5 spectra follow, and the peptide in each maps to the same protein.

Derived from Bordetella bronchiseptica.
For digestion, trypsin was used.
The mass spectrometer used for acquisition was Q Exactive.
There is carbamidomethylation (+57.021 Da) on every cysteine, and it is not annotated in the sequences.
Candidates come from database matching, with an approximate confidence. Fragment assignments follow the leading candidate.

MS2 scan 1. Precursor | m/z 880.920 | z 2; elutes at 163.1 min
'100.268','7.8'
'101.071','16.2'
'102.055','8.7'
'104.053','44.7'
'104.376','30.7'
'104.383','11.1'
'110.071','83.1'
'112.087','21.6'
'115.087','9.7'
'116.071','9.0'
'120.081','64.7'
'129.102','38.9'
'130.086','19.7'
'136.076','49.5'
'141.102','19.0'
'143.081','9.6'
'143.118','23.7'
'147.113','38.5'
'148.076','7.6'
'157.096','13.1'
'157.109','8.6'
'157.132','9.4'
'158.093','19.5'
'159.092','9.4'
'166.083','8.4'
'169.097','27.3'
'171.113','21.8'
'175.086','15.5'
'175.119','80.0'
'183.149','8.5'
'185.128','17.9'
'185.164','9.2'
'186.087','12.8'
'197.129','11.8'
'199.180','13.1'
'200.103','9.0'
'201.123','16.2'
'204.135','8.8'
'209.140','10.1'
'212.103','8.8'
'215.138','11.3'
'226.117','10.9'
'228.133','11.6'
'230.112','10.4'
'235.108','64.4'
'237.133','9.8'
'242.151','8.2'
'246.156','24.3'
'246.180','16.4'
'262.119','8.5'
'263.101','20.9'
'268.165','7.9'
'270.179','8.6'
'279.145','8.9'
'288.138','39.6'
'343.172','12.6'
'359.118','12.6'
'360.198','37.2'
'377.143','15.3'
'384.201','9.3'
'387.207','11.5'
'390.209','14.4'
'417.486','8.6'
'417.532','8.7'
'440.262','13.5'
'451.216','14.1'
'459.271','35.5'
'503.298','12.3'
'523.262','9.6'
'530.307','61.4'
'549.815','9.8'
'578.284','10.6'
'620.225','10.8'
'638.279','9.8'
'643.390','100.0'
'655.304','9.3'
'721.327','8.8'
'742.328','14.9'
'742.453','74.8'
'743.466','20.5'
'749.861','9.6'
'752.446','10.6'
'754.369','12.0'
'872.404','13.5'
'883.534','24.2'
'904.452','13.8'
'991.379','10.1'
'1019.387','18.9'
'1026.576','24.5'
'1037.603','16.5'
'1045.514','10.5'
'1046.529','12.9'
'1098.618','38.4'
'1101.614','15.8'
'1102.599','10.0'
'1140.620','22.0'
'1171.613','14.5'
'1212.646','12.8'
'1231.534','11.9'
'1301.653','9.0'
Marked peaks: y1 +R (175.12), y2 +A (246.16), y3 +N (360.20), y4 +V (459.27), y5 +A (530.31), y6 +L (643.39), y7 +V (742.45), y8 2+ +H (440.26), y9 +F (1026.58), y10 +N (1140.62), y14 2+ (749.86), b2 +DF (263.10), b4 +GG (377.14), b9 (1019.39), b11 +VL (1231.53), y1-H2O (157.11), y1-NH3 (158.09), y3-NH3 (343.17), a2 (235.11), parent-NH3 2+ (872.40), int. AV-CO (143.12), int. LA-CO (157.13), int. AV (171.11), int. LA (185.13), int. NA (186.09), int. HV-CO (209.14), int. HV (237.13), int. NF (262.12), int. DEN (359.12), int. FHV (384.20), immonium E (102.06), immonium H (110.07), immonium R-NH3 (112.09), immonium F (120.08)
ID: DFGGDENFHVLAVNAR
Confidence: 0.99
Likely interfering peptide: VGMVYNPGEANSVVVVK (2+), giving y1 (147.11), b2 (157.10), y2 (246.18), b3 (288.14), b4 (387.21), y11 (1098.62), y12 (1212.65)

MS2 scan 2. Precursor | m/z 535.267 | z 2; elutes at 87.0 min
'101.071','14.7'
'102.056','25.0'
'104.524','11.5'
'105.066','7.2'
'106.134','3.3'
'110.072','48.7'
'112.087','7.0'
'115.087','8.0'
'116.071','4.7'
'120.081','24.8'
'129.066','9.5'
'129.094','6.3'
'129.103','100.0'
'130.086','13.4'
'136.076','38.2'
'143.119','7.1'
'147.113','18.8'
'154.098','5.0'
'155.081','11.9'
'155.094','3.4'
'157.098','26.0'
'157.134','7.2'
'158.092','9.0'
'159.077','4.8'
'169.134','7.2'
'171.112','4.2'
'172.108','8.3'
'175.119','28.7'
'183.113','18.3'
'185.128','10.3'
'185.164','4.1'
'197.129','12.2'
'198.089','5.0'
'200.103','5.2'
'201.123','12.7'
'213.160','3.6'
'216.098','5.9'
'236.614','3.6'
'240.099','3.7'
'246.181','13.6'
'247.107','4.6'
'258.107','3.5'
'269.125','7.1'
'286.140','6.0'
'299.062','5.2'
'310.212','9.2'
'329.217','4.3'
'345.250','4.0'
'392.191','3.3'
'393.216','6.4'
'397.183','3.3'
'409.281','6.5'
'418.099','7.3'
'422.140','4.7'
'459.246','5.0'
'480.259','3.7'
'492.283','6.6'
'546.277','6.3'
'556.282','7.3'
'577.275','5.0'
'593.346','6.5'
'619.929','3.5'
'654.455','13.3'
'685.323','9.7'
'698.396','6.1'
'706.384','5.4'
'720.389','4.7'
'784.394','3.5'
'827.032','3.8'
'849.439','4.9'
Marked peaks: y1 +K (147.11), y2 +V (246.18), y3 +M[+15.9949] (393.22), y4 +Y (556.28), y5 +E (685.32), y6 +V (784.39), b2 +GV (157.10), b3 +E (286.14), y1-NH3 (130.09), y3-CH4SO (329.22), y4-CH4SO (492.28), y6-CH4SO (720.39), y7-CH4SO (849.44), a2 (129.10), immonium E (102.06), immonium Y (136.08)
ID: GVEVEYM[+15.9949]VK
Confidence: 0.99

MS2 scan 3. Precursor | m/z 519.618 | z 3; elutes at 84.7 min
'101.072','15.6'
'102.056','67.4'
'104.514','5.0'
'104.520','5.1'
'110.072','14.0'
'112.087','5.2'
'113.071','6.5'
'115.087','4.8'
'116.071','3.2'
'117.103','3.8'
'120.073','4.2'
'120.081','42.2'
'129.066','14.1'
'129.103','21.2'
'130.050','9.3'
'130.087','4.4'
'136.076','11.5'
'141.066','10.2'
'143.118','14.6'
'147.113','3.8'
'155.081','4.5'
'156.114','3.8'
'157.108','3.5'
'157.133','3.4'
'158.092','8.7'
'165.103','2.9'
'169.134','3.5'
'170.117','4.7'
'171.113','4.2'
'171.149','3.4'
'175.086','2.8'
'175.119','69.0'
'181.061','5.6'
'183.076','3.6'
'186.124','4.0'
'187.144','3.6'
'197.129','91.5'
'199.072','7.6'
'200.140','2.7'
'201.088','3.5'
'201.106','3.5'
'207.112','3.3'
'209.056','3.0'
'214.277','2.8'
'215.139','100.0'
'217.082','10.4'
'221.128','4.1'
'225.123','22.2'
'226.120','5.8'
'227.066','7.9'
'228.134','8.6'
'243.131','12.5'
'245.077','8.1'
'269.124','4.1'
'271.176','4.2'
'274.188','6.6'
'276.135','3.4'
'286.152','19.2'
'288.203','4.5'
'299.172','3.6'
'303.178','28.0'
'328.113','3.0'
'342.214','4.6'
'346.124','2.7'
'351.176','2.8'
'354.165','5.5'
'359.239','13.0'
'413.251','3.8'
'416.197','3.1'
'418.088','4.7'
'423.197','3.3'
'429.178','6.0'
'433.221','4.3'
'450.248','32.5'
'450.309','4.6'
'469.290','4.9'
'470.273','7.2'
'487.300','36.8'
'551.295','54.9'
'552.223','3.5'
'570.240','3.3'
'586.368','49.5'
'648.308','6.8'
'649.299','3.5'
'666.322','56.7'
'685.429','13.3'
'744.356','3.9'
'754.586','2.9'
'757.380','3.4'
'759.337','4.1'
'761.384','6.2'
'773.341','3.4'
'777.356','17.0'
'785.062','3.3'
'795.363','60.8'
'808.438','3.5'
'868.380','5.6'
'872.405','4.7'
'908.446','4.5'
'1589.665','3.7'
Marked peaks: y1 +R (175.12), y2 +L (288.20), y3 +A (359.24), y4 +Q (487.30), y5 +V (586.37), y6 +V (685.43), b3 +VNK (342.21), b4 +A (413.25), b7 +ESD (744.36), b8 +Q (872.41), y1-H2O (157.11), y1-NH3 (158.09), y2-NH3 (271.18), y4-H2O (469.29), y4-NH3 (470.27), a2 (186.12), immonium Q (101.07), immonium E (102.06), immonium R-NH3 (112.09)
ID: VNKAESDQVVQALR
Confidence: 0.99

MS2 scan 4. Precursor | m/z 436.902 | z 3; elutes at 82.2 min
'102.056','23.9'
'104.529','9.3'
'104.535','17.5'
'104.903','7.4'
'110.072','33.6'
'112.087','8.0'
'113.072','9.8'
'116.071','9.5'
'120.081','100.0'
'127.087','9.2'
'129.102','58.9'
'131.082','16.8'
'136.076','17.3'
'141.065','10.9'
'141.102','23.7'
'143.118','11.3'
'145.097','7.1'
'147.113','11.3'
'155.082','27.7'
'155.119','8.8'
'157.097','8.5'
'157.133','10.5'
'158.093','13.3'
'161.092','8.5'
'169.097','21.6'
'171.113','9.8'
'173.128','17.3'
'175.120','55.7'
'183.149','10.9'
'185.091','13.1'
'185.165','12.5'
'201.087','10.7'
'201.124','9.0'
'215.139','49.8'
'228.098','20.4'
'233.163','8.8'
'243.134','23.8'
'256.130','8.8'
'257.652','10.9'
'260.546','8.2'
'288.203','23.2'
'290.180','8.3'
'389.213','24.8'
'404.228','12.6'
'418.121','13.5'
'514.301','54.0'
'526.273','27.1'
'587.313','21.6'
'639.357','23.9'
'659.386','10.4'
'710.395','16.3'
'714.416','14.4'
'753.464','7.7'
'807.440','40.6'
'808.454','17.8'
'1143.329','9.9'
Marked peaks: y1 +R (175.12), y3 +VD (389.21), y4 +H (526.27), y5 +L (639.36), y6 +A (710.40), y7 +P (807.44), y7 2+ (404.23), b2 +LE (243.13), y1-NH3 (158.09), a2 (215.14), int. SPA (256.13), immonium E (102.06), immonium H (110.07), immonium R-NH3 (112.09)
ID: LEATSPALHVDR
Confidence: 0.99

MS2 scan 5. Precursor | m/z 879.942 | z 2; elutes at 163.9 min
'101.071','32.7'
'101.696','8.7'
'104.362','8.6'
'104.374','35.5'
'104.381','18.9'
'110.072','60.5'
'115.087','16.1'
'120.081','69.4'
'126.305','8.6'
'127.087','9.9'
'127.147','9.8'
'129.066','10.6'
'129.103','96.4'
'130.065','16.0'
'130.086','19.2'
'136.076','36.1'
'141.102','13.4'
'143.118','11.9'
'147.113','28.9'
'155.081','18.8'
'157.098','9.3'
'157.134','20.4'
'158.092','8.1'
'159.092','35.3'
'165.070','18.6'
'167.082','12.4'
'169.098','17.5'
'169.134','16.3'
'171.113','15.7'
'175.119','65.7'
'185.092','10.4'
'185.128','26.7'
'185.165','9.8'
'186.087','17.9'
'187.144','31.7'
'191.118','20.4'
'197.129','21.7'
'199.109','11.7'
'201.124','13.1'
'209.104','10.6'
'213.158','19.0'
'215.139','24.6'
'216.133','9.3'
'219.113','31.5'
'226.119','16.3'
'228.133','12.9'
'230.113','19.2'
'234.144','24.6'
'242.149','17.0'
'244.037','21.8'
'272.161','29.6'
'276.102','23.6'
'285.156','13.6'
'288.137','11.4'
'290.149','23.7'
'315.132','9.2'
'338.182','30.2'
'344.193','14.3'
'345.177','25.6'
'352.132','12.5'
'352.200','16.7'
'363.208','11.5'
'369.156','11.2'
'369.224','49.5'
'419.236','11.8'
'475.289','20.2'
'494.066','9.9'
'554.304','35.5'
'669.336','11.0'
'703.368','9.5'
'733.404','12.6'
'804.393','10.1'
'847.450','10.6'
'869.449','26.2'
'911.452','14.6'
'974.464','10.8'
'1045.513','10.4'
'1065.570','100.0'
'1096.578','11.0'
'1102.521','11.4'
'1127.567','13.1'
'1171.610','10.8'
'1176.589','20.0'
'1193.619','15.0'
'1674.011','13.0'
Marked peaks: y1 +R (175.12), y3 +PP (369.22), y5 +GQ (554.30), y6 +D (669.34), y8 +SI (869.45), y10 +PV (1065.57), y11 +Q (1193.62), b2 +TL (215.14), b3 +G (272.16), y1-NH3 (158.09), y3-NH3 (352.20), b2-H2O (197.13), a2 (187.14), int. GFM[+15.9949] (352.13), immonium Q (101.07), immonium F (120.08)
ID: TLGFM[+15.9949]QPVSIDGQPPR
Confidence: 0.99

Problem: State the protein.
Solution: Peptidase, S9A/B/C family, catalytic domain protein (L490_2918, A0ABR4RBN1).

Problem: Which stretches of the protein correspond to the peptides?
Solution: TLGFMQPVSIDGQPPR (51-66), DFGGDENFHVLAVNAR (110-125), LEATSPALHVDR (556-567), VNKAESDQVVQALR (583-596), GVEVEYMVK (599-607).

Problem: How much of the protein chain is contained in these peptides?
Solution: A total of 67 of 637 residues (11%).